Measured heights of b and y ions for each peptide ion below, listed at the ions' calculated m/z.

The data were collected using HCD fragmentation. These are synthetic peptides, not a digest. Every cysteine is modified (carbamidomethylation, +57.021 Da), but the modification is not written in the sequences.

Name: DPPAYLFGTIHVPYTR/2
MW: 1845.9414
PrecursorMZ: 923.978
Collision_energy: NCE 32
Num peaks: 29
175.12 120 y1
213.09 200 b2
310.14 210 b3
381.18 350 b4
439.23 40 y3
536.28 939 y4
544.24 230 b5
595.82 40 y10 2+
635.35 150 y5
652.36 40 y11 2+
656.34 30 b12 2+
657.32 280 b6
733.89 50 y12 2+
772.41 290 y6
804.39 160 b7
817.94 180 y14 2+
861.41 40 b8
866.46 999 y15 2+
885.49 140 y7
962.46 40 b9
986.54 110 y8
1043.56 529 y9
1190.63 639 y10
1212.60 70 b11
1303.72 390 y11
1311.67 70 b12
1466.78 190 y12
1537.82 90 y13
1634.87 230 y14

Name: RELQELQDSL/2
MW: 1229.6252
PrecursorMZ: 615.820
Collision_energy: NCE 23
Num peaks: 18
132.10 180 y1
219.13 500 y2
328.67 60 b5 2+
334.16 190 y3
385.21 210 b6 2+
399.24 100 b3
449.24 170 b7 2+
462.22 240 y4
506.76 270 b8 2+
527.29 340 b4
550.27 649 b9 2+
575.30 120 y5
656.34 589 b5
704.35 60 y6
769.42 999 b6
897.48 999 b7
1012.51 669 b8
1099.54 240 b9

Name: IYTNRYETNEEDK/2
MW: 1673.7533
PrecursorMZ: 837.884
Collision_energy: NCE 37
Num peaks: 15
147.11 699 y1
262.14 999 y2
277.15 160 b2
391.18 180 y3
520.22 90 y4
648.35 270 b5
699.81 120 y11 2+
735.32 180 y6
940.45 280 b7
1155.54 380 b9
1284.59 280 b10
1398.61 170 y11
1413.63 200 b11
1528.66 230 b12
1561.68 150 y12

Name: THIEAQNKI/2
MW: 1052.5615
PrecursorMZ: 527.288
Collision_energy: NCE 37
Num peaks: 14
132.10 20 y1
239.11 999 b2
260.20 120 y2
352.20 290 b3
374.24 70 y3
476.76 30 y8 2+
481.24 160 b4
502.30 20 y4
552.28 150 b5
573.34 50 y5
680.34 80 b6
702.38 110 y6
794.38 30 b7
815.46 110 y7

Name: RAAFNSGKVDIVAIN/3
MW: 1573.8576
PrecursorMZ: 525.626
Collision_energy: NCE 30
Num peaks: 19
133.06 999 y1
246.14 200 y2
299.18 40 b3
317.18 10 y3
416.72 20 b8 2+
446.25 70 b4
466.26 100 b9 2+
523.77 330 b10 2+
560.29 120 b5
580.31 519 b11 2+
629.85 280 b12 2+
647.33 60 b6
665.37 360 b13 2+
704.35 80 b7
721.91 60 b14 2+
832.44 80 b8
931.51 80 b9
1046.54 60 b10
1159.62 20 b11

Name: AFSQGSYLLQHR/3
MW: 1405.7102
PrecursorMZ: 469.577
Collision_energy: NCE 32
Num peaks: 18
175.12 340 y1
219.11 290 b2
277.16 50 y4 2+
306.14 30 b3
312.18 390 y2
333.71 80 y5 2+
415.24 90 y6 2+
440.24 659 y3
458.75 70 y7 2+
487.26 290 y8 2+
551.29 120 y9 2+
553.32 939 y4
594.81 300 y10 2+
666.40 559 y5
829.47 340 y6
916.50 220 y7
973.52 999 y8
1101.58 10 y9